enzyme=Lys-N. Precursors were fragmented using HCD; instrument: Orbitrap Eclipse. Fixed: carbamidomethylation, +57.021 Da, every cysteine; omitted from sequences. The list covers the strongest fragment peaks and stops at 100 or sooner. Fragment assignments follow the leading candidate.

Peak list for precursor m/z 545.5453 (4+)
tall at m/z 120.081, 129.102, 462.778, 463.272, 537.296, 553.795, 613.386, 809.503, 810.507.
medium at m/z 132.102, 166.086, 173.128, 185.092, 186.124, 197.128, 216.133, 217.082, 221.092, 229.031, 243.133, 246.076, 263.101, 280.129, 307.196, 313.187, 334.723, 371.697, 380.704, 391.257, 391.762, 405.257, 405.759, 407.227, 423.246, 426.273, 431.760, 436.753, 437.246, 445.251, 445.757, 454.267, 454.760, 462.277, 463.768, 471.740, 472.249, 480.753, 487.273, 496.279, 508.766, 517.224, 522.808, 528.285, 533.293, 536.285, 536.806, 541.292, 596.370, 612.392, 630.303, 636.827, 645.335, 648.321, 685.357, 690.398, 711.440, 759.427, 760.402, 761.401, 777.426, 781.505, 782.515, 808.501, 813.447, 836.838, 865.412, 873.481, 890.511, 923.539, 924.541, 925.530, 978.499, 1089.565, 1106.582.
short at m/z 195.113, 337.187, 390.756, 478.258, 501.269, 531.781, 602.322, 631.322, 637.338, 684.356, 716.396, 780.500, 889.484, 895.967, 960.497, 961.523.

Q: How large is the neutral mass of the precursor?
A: 2178.152 Da, found by subtracting 1.00728 from the m/z and multiplying the difference by 4.

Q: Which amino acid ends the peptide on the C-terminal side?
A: L/I, that is, leucine or isoleucine.

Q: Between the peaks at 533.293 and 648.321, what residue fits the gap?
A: The gap equals 115.028 and corresponds to aspartate (D), which has a residue mass of 115.027.

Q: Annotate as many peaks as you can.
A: y1 +L = 132.102 | y5 = 533.293 | y6 +D = 648.321 | y7 +L = 761.401 | y8²⁺ +K = 445.251 | y10²⁺ +PS = 537.296 | y12²⁺ +TD = 645.335 | y18³⁺ = 684.356 | b5 = 690.398 | b6 +S = 777.426 | b7 +L = 890.511 | b7²⁺ = 445.757 | b8²⁺ +T = 496.279 | b9 +D = 1106.582 | b9²⁺ = 553.795 | b10²⁺ +P = 602.322 | b16²⁺ = 895.967 | y2-H2O = 243.133 | y6-H2O = 630.303 | y10-H2O²⁺ = 528.285 | y17-H2O²⁺ = 960.497 | b5-NH3²⁺ = 337.187 | b6-NH3 = 760.402 | b6-NH3²⁺ = 380.704 | b7-NH3 = 873.481 | b7-H2O²⁺ = 436.753 | b7-NH3²⁺ = 437.246 | b8-H2O²⁺ = 487.273 | b9-NH3 = 1089.565 | b11-H2O²⁺ = 636.827 | prec-NH3⁴⁺ = 541.292 | PSK internal = 313.187 | PSKL internal = 426.273

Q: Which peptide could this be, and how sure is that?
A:
#1 KIRYESLTDPSKLDSGKEL - confident

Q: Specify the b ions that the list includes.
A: b5, b6, b7, b8, b9, b10 and b16.

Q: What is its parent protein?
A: Heat shock protein HSP 90-alpha (HSP90AA1, P07900), residues 58 to 76; the same sequence is also encoded elsewhere (other genes: 3).

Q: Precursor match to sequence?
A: The theoretical value, m/z 545.5456, yields a relative error of -0.5 ppm.

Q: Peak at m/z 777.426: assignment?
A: The ion observed at m/z 777.426 is b6. It represents the first 6 residues (KIRYES), charge 1+.